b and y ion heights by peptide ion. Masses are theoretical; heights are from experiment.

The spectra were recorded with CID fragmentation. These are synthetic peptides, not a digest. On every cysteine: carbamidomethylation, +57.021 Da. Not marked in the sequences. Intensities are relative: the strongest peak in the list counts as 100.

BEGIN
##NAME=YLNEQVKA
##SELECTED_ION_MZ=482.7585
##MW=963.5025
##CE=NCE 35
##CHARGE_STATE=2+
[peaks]
688.362 100 <y6>
277.155 26 <b2>
747.367 22 <b6>
218.150 13 <y2>
574.320 10 <y5>
438.235 9 <b7++>
801.446 6 <y7>
391.198 5 <b3>
445.277 5 <y4>
317.218 4 <y3>
648.299 4 <b5>
520.240 3 <b4>
344.685 2 <y6++>
401.227 1 <y7++>
END

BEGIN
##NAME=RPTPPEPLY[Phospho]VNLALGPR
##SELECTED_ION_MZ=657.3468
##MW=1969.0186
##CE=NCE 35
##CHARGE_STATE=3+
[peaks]
729.363 100 <b12++>
329.193 75 <y3>
678.357 64 <b6>
513.314 63 <y5>
764.882 63 <b13++>
646.842 59 <y11++>
821.424 58 <b14++>
566.265 55 <b9++>
442.277 50 <y4>
626.398 44 <y6>
740.441 37 <y7>
711.363 33 <y12++>
849.934 29 <b15++>
615.800 28 <b10++>
839.510 27 <y8>
672.821 20 <b11++>
858.940 16 <y15++>
888.494 11 <b8>
254.161 10 <b2>
272.172 9 <y2>
388.208 9 <b7++>
1082.539 8 <y9>
444.751 7 <b8++>
808.416 7 <y14++>
898.461 7 <b16++>
355.209 6 <b3>
541.773 6 <y9++>
1131.523 5 <b9>
420.259 4 <y8++>
452.262 4 <b4>
549.314 4 <b5>
598.315 4 <y10++>
759.889 4 <y13++>
313.703 3 <y6++>
370.724 3 <y7++>
775.410 3 <b7>
907.466 2 <y16++>
1230.592 2 <b10>
226.634 1 <b4++>
275.161 1 <b5++>
END

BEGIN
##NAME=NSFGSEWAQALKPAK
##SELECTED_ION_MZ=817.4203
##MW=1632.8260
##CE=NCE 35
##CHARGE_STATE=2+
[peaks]
808.326 100 <b7>
716.883 35 <y13++>
315.203 25 <y3>
1012.594 24 <y9>
1285.690 18 <y12>
1191.543 15 <b11>
755.477 14 <y7>
443.298 13 <y4>
760.399 12 <y14++>
826.515 11 <y8>
1319.638 11 <b12>
627.419 10 <y6>
1141.636 10 <y10>
643.349 9 <y12++>
1078.459 9 <b10>
556.382 6 <y5>
1228.668 6 <y11>
708.849 5 <b13++>
744.367 5 <b14++>
879.363 5 <b8>
1007.422 5 <b9>
1487.728 4 <b14>
349.151 3 <b3>
571.322 3 <y10++>
614.838 3 <y11++>
622.247 3 <b6>
660.323 3 <b12++>
1432.758 3 <y13>
413.761 2 <y8++>
506.801 2 <y9++>
406.172 1 <b4>
END